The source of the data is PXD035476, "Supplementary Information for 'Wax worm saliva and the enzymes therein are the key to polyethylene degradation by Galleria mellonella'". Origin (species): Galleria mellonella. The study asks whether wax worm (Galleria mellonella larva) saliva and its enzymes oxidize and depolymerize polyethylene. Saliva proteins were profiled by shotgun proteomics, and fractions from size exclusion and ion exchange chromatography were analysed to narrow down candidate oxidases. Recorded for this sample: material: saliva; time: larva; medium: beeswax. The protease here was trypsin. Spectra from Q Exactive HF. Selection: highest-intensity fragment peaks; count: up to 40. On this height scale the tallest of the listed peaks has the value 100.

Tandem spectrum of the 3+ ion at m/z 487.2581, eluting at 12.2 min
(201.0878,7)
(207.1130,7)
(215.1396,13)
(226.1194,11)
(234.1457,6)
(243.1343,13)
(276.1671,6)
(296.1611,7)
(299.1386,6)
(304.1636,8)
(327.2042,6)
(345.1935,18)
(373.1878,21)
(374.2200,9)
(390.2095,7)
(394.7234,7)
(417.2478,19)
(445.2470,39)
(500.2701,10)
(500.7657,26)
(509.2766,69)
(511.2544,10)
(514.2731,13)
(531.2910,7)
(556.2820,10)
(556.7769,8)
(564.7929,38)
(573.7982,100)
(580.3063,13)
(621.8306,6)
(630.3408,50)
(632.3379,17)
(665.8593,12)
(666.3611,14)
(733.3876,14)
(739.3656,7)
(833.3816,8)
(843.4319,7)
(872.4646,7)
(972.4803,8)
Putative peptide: EALEQTRTNLER - near certain
PTMs: none | Formula: C59H102N20O23 | Precursor error: +6.7 ppm | Share of listed intensity explained: 70% | Backbone bonds with an ion: 10 of 11 | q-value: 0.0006 | Order not shown by the fragments: E11-R12
Annotation: 201.0878 = b(2); 215.1396 = LE-CO internal; 243.1343 = LE internal; 296.1611 = b(3)-H2O; 304.1636 = y(2); 394.7234 = y(6)++; 417.2478 = y(3); 445.2470 = y(7)++; 500.2701 = y(8)-H2O++; 500.7657 = y(8)-NH3++; 509.2766 = y(8)++; 531.2910 = y(4); 564.7929 = y(9)-H2O++; 573.7982 = y(9)++; 621.8306 = y(10)-NH3++; 630.3408 = y(10)++; 632.3379 = y(5); 665.8593 = y(11)++; 666.3611 = y(11)++ isotope; 872.4646 = y(7)-NH3